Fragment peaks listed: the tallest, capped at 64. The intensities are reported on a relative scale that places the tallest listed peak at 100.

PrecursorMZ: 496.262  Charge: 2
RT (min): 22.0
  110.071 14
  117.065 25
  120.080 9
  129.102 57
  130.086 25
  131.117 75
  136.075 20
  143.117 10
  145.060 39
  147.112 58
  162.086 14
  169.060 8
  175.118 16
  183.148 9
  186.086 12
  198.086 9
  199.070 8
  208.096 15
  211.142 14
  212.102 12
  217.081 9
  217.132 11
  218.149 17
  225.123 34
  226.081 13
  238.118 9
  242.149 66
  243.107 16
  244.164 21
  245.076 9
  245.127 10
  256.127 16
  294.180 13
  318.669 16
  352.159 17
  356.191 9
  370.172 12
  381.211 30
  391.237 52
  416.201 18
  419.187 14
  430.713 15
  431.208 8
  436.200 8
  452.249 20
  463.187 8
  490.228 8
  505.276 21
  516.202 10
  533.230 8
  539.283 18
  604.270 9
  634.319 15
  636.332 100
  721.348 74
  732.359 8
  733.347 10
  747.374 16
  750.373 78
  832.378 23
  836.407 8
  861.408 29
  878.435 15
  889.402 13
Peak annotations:
* 129.102 = y1-H2O
* 130.086 = y1-NH3
* 136.075 = Imm-Y
* 147.112 = y1
* 212.102 = int(NP)
* 218.149 = y2
* 225.123 = b2-NH3
* 238.118 = int(PSA-H2O)
* 242.149 = b2
* 243.107 = int(QN)
* 256.127 = int(PSA)
* 318.669 = y6++
* 356.191 = b3
* 370.172 = int(NPSA)
* 381.211 = y3
* 430.713 = y8-H2O++
* 431.208 = y8-NH3++
* 452.249 = y4
* 490.228 = int(PSAYA)
* 539.283 = y5
* 636.332 = y6
* 732.359 = y7-H2O
* 733.347 = y7-NH3
* 750.373 = y7
* 861.408 = y8-NH3
* 878.435 = y8
Candidates:
* IQNPSAYAK (very strong)
Formula: C44H70N12O14; Monoisotopic mass: 990.5134 Da; Share of listed intensity explained: 51%; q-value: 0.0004; Source protein: La-related protein 4B (LARP4B, Q92615); Order not shown by the fragments: none

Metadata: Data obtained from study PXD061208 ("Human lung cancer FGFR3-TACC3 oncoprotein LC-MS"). Species: Homo sapiens. Experimental condition: strain: A549; material: cell lysate immunoprecipitate; genotype: FGFR3 overexpression; extract: anti-FLAG immunoprecipitation. Digestion of the proteins employed trypsin. The instrument was Orbitrap Exploris 480, and the fragmentation method was HCD.